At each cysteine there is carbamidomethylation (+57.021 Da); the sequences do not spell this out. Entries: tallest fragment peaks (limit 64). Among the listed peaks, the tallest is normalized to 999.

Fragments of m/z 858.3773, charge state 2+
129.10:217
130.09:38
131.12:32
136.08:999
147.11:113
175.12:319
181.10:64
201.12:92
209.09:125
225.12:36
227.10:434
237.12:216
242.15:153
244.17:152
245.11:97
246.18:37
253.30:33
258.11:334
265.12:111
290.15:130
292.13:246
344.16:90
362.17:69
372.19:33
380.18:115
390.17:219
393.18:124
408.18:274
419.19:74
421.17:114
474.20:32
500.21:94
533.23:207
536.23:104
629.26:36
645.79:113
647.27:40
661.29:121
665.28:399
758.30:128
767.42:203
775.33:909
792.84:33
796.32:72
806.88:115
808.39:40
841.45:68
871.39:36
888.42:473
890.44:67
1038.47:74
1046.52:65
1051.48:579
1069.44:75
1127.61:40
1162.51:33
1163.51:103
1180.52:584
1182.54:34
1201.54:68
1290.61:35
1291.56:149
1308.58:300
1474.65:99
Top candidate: [Acetyl]-TTYQEYINQNEDR - 99%
Modifications: acetylation on the N-terminus | Chemical formula: C72H106N20O29 | Calculated monoisotopic mass: 1714.7435 Da | Precursor error: -2.0 ppm | Bond coverage: 11 of 12 | Source protein: Protein transport protein SEC23 (NEMVEDRAFT_v1g187740, A7SB00) | Organism: Nematostella vectensis
Labelled peaks: 136.08: imm Y, 175.12: y1, 227.10: b2-18, 237.12: TY-28 internal, 245.11: b2, 258.11: QE internal, 265.12: TY internal, 290.15: y2, 292.13: YQ internal, 380.18: a3, 390.17: b3-18, 393.18: TYQ internal, 408.18: b3, 419.19: y3, 421.17: YQE internal, 533.23: y4, 536.23: b4, 645.79: y10-18(2+), 647.27: b5-18, 661.29: y5, 665.28: b5, 758.30: y6-17, 775.33: y6, 871.39: y7-17, 888.42: y7, 1051.48: y8, 1162.51: y9-18, 1163.51: y9-17, 1180.52: y9, 1291.56: y10-17, 1308.58: y10

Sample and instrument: Sample origin: Nematostella vectensis. The proteins had been digested by trypsin. Acquired on Q Exactive with HCD.